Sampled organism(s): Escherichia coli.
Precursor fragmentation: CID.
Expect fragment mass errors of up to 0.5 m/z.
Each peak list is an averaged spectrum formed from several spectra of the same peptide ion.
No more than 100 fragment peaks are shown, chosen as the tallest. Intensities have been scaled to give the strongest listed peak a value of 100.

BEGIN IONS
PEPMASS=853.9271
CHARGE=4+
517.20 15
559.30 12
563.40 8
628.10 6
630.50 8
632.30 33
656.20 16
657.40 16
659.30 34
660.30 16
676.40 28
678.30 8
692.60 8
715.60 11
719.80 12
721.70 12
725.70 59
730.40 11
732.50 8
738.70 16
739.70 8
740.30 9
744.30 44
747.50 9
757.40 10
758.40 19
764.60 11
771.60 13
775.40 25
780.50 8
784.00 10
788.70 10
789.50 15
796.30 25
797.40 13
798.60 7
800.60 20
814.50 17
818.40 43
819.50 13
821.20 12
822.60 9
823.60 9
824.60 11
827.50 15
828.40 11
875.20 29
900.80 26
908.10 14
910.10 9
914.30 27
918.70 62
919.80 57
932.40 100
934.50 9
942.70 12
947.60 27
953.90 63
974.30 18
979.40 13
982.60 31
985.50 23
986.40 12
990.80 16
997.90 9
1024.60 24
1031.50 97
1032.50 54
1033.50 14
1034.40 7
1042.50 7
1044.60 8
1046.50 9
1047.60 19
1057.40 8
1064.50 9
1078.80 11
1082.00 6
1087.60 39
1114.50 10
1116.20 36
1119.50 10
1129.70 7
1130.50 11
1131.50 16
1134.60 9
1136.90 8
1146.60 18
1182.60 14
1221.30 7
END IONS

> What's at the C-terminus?
The residue is arginine (R).

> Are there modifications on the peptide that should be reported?
No reportable modification.

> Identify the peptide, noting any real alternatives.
{"AGDVVLTGTPDGVGPLQSGDELTVTFDGHSLTTR": "99%"}

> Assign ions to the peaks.
y_20^3 725.70 | y_7 or y_22-H2O^3 771.60 | b_9 814.50 | y_17^2 918.70 | y_28^3 953.90 | y_18^2 982.60 | y_20^2 1087.60 | y_21^2 1116.20 | y_10 1134.60 | b_13 1182.60

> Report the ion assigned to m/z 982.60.
m/z 982.60 is identified as y_18^2, representing the last 18 residues (QSGDELTVTFDGHSLTTR), charge 2+.

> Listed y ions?
y10, y17, y18, y20, y21 and y28.